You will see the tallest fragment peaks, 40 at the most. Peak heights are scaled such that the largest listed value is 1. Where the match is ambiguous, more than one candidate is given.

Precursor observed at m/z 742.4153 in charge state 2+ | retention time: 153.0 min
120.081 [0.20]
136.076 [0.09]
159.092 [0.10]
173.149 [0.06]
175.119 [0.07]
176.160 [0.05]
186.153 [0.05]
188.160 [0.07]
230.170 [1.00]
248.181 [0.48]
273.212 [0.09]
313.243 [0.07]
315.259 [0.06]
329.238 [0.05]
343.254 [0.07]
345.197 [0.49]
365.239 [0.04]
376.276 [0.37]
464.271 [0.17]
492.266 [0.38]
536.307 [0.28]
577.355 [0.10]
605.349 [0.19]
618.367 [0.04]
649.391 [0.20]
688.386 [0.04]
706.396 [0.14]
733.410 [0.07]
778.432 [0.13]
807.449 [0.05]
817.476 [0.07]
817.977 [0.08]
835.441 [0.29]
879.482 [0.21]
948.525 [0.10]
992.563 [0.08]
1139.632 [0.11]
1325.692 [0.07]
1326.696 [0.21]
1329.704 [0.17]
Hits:
  (tmt)-DFITEIC(cam)K(tmt) (99%)
Formula: C61[13C]8H112N12[15N]2O19S
Calculated monoisotopic mass: 1482.8158 Da
Precursor mass error: +0.2 ppm
Intensity explained: 70%
Bonds covered: 7 of 7
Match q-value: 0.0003
Source protein: Polyribonucleotide nucleotidyltransferase 1, mitochondrial (PNPT1, Q8TCS8)
Protein positions: 662-669
Observed mass: 1482.816 Da
Order taken from the database: none
Ion assignments:
120.081 [0.20] Imm-F
136.076 [0.09] none
159.092 [0.10] none
173.149 [0.06] none
175.119 [0.07] none
176.160 [0.05] none
186.153 [0.05] none
188.160 [0.07] none
230.170 [1.00] intact tag
248.181 [0.48] none
273.212 [0.09] none
313.243 [0.07] none
315.259 [0.06] none
329.238 [0.05] none
343.254 [0.07] none
345.197 [0.49] b1+
365.239 [0.04] none
376.276 [0.37] y1+
464.271 [0.17] a2+
492.266 [0.38] b2+
536.307 [0.28] y2+
577.355 [0.10] a3+
605.349 [0.19] b3+
618.367 [0.04] none
649.391 [0.20] y3+
688.386 [0.04] b4-H2O+
706.396 [0.14] b4+
733.410 [0.07] p-H2O++
778.432 [0.13] y4+
807.449 [0.05] a5+
817.476 [0.07] none
817.977 [0.08] none
835.441 [0.29] b5+
879.482 [0.21] y5+
948.525 [0.10] b6+
992.563 [0.08] y6+
1139.632 [0.11] y7+
1325.692 [0.07] none
1326.696 [0.21] none
1329.704 [0.17] none

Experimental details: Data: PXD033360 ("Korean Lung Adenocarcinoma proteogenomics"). organism=Homo sapiens. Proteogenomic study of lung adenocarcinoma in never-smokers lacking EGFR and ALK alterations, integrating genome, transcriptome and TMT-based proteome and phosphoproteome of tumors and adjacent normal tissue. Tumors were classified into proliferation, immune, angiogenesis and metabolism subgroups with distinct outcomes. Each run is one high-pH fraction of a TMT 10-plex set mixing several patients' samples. Experimental condition: material: lung tissue; clinical group: never-smoker lung adenocarcinoma without EGFR or ALK alteration; extract: tryptic peptides, high-pH reversed-phase fraction, global proteome; fraction: 21. The protease here was trypsin. The instrument was Q Exactive, and the fragmentation method was HCD.